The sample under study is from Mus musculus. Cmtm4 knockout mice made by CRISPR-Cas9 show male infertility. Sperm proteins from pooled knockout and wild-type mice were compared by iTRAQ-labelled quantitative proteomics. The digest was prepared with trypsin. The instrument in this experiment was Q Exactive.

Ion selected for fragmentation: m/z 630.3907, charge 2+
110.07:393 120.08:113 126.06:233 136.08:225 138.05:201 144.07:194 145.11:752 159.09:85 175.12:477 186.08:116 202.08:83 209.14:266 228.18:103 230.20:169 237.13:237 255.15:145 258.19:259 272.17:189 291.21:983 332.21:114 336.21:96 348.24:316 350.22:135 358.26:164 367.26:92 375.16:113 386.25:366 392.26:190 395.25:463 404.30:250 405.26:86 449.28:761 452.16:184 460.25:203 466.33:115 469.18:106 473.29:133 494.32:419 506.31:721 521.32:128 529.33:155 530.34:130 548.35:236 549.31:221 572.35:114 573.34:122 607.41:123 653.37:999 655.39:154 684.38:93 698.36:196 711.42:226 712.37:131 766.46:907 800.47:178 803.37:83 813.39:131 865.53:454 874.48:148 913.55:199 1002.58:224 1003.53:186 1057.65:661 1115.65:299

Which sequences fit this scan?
{"[iTRAQ4plex]-LHVIFGGTK[iTRAQ4plex]": "99%"}

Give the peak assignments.
y5: 653.37
y1: 291.21
y6: 766.46
y3: 449.28
whole tag: 145.11
y4: 506.31
b2: 395.25
y7: 865.53
b3: 494.32
immonium H: 110.07
HV-CO internal: 209.14
b1: 258.19
HV internal: 237.13
y8: 1002.58
y2: 392.26
a1: 230.20
HVI internal: 350.22
b4: 607.41
a3: 466.33
immonium F: 120.08
a2: 367.26

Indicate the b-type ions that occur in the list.
b1, b2, b3 and b4.

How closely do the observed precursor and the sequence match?
Error +2.2 ppm vs. calculated m/z 630.3893.

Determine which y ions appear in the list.
y1, y2, y3, y4, y5, y6, y7 and y8.

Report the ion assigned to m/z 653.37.
At m/z 653.37 the ion is y5, which denotes the last 5 residues (FGGTK), charge 1+.